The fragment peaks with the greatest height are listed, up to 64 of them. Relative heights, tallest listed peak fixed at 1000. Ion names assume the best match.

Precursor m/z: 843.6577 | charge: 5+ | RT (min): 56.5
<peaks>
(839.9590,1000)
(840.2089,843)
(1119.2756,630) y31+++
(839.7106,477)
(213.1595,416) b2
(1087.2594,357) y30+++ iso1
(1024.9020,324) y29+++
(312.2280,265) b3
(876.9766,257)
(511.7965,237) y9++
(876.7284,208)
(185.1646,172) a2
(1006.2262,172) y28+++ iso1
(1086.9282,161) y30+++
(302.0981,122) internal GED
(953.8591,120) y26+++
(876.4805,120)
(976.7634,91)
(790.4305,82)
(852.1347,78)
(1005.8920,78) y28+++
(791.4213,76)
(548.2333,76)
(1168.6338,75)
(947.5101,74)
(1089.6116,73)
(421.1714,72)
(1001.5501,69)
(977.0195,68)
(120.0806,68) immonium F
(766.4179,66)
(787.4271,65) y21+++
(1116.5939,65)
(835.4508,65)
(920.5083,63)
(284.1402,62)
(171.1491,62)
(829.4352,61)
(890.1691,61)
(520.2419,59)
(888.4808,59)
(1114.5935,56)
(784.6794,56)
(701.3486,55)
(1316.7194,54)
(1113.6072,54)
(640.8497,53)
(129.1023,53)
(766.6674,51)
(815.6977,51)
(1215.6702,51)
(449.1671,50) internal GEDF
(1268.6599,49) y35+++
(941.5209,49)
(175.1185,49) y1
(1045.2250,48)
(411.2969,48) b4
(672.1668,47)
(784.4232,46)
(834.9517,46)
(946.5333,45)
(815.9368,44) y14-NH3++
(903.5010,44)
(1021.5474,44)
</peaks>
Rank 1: VLVVGEDFPWGGVTAEVVSRIVAEGFHLLDAPPQRLNAR (confidence 0.90)
PTMs: none
Molecular formula: C192H301N53O54
Monoisotopic mass: 4213.2436 Da
Mass error: +2.0 ppm
Bond coverage: 11 of 38
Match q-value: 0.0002
Source protein: Transketolase central region (Amuc_0886, B2UQI4)
Organism: Akkermansia muciniphila
Observed mass: 4213.252 Da
Order taken from the database: V1-L2, G5-F8, G12-V13, T14-V18, S19-D30, A31-A38

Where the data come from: The origin of the sample is Akkermansia muciniphila ATCC BAA-835. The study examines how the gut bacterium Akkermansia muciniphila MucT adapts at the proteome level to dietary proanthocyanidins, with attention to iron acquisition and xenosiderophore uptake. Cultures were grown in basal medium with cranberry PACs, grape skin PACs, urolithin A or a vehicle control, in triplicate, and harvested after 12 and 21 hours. Recorded for this sample: strain: MucT (ATCC BAA-835); material: cells; medium: basal medium; treatment: vehicle control; time: 12 h. Proteins were digested with trypsin. Spectra were recorded on Orbitrap Exploris 480 using HCD fragmentation.